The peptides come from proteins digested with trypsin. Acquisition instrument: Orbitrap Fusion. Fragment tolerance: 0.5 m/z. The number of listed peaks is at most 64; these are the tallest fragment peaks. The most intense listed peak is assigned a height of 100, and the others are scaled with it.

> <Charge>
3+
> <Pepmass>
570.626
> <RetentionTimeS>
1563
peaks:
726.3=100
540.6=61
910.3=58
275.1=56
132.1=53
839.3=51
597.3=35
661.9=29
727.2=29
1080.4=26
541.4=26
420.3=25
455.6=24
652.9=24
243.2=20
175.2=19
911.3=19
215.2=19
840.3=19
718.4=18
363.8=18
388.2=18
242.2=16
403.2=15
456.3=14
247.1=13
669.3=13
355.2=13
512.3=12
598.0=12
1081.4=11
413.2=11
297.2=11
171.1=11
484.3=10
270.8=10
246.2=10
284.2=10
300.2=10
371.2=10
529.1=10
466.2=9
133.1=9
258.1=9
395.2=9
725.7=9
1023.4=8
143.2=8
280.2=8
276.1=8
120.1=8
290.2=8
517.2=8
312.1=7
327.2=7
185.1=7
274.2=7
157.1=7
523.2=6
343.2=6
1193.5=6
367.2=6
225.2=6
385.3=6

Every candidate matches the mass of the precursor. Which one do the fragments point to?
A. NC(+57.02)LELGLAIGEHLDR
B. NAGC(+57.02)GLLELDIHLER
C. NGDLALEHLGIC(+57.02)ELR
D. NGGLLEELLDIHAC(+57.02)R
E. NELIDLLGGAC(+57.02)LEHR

Which one? A, NC(+57.02)LELGLAIGEHLDR. Matching b and y ions: 22 for A, 4 for B, 1 for C, 3 for D and 2 for E.

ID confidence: 99%
Assigned peaks:
- 175.2: y1
- 290.2: y2
- 403.2: y3
- 270.8: y4 2+
- 669.3: y5
- 726.3: y6
- 363.8: y6 2+
- 839.3: y7
- 420.3: y7 2+
- 910.3: y8
- 455.6: y8 2+
- 1023.4: y9
- 1080.4: y10
- 1193.5: y11
- 597.3: y11 2+
- 661.9: y12 2+
- 718.4: y13 2+
- 275.1: b2
- 388.2: b3
- 517.2: b4
- 157.1: y1-H2O
- 385.3: y3-H2O
- 523.2: y4-NH3
- 652.9: y12-H2O 2+
- 258.1: b2-NH3
- 371.2: b3-NH3
- 247.1: a2
- 512.3: y9 2+ or b10-H2O 2+
- 540.6: y10 2+ or y4
- 727.2: y6 M+1
- 840.3: y7 M+1
- 911.3: y8 M+1
- 1081.4: y10 M+1